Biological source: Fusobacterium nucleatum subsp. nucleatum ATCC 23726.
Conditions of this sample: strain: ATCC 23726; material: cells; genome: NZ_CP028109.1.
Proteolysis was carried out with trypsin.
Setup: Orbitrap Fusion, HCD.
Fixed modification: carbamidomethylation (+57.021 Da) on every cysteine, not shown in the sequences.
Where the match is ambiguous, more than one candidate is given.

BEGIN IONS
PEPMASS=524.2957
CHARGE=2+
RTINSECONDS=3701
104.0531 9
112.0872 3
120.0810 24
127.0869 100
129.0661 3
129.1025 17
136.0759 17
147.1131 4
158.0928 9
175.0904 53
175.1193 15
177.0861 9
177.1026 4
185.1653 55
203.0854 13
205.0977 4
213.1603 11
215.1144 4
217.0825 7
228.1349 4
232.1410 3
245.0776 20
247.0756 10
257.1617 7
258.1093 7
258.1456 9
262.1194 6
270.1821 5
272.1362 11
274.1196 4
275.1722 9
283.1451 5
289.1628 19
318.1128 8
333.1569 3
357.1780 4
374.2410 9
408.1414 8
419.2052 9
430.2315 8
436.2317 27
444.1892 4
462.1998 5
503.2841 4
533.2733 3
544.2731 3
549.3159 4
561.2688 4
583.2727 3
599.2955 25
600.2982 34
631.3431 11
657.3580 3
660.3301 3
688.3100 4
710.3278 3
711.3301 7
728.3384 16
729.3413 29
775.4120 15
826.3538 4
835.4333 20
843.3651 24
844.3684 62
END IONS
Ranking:
  VIGFGAEVQK (confident)
Formula: C48H78N12O14
Calculated mass: 1046.5760 Da
Bonds covered: 7 of 9
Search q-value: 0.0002
Protein: ATP-dependent Clp protease ATP-binding subunit ClpX (clpX, Q8RHJ9)
Protein's organism: Fusobacterium nucleatum
Neutral mass: 1046.577 Da
Identified fragments:
- immonium F, 120.0810
- y1-H2O, 129.1025
- y1, 147.1131
- a2, 185.1653
- b2, 213.1603
- y2-H2O, 257.1617
- y2-NH3, 258.1456
- b3, 270.1821
- y2, 275.1722
- y3, 374.2410
- y4, 503.2841
- y6, 631.3431
- y8, 835.4333
Probable second peptide in the scan: AMDEYFGGR [z=2] - y1 175.1193, b2 203.0854, y2 232.1410, y3 289.1628, b3 318.1128, y4 436.2317, y5 599.2955, y6 728.3384, y7 843.3651